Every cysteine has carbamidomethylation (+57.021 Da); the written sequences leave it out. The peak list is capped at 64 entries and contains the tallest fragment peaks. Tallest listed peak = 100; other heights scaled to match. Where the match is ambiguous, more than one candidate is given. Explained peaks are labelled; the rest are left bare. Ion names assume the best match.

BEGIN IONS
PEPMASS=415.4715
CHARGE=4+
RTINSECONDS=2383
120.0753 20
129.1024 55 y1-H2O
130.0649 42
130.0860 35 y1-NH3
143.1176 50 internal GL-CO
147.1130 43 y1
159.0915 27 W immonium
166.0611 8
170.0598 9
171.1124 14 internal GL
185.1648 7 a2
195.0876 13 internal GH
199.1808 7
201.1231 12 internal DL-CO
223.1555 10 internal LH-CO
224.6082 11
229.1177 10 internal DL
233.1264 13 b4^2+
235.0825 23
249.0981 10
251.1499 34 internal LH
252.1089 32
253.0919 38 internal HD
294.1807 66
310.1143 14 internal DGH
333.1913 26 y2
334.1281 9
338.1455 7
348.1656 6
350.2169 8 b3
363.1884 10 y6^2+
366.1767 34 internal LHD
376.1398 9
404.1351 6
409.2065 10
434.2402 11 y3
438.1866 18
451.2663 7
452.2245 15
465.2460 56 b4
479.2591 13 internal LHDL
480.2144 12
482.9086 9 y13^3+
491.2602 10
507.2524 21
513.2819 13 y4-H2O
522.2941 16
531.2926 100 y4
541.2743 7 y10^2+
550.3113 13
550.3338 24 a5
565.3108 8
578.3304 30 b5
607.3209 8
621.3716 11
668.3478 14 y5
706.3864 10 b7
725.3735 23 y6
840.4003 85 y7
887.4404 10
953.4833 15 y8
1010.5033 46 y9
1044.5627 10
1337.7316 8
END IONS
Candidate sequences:
- VLHDLAGLDGHPTWK [high]
Chemical formula: C76H115N21O21
Error: -0.4 ppm
Bonds covered: 13 of 14
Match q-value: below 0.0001
Neutral mass: 1657.857 Da
Order not shown by the fragments: V1-L2

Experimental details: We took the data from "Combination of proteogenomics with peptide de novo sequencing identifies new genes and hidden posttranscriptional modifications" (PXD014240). Biological source: Sordaria macrospora. Recorded for this sample: strain: R19027 (wild type); genotype: wild type; genome: PRJNA391581; material: mycelium; time: 7 days; medium: BMM liquid medium; method: trypsin digestion, pH 8. Protease used: trypsin.